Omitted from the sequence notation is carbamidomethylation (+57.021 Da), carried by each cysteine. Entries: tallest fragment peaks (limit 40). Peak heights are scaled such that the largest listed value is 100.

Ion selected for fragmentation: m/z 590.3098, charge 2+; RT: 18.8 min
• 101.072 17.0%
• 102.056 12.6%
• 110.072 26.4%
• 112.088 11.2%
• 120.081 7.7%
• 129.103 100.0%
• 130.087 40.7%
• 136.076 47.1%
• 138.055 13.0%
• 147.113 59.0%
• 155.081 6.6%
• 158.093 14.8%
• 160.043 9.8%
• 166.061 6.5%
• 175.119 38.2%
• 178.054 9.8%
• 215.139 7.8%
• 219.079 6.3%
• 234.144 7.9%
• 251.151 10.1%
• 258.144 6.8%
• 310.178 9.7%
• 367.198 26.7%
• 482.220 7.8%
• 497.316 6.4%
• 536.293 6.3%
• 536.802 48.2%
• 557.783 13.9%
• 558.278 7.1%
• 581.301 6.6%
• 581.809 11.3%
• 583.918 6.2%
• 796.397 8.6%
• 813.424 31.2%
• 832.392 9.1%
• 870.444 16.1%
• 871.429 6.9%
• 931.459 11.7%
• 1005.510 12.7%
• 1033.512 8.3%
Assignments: 101.072 Imm-Q | 112.088 Imm-R-NH3 | 129.103 y1-H2O | 130.087 y1-NH3 | 136.076 Imm-Y | 147.113 y1 | 310.178 y2 | 367.198 y3 | 482.220 y4 | 497.316 b4 | 581.301 prec-H2O^2 | 796.397 b7-NH3 | 813.424 b7 | 870.444 b8 | 1005.510 y9-H2O | 1033.512 b9
Leading candidate: RIVQNSN(+0.98)GYK - 98%
Calculated mass: 1178.6044 Da | Mass error: +0.6 ppm | Share of listed intensity explained: 57% | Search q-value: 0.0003 | Source protein: UDP-glucose 6-dehydrogenase (UGDH, O60701) | Residues: 115-124

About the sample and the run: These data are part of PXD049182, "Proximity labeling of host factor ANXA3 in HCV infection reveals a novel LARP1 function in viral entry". Recorded for this sample: organism: Homo sapiens; hepatitis C virus; strain: Huh7.5; material: cell lysate streptavidin pull-down; extract: biotinylated proteins, streptavidin enrichment, in-gel trypsin digest. Protein cleavage by trypsin. For these measurements the instrument was Q Exactive and fragmentation was done by HCD.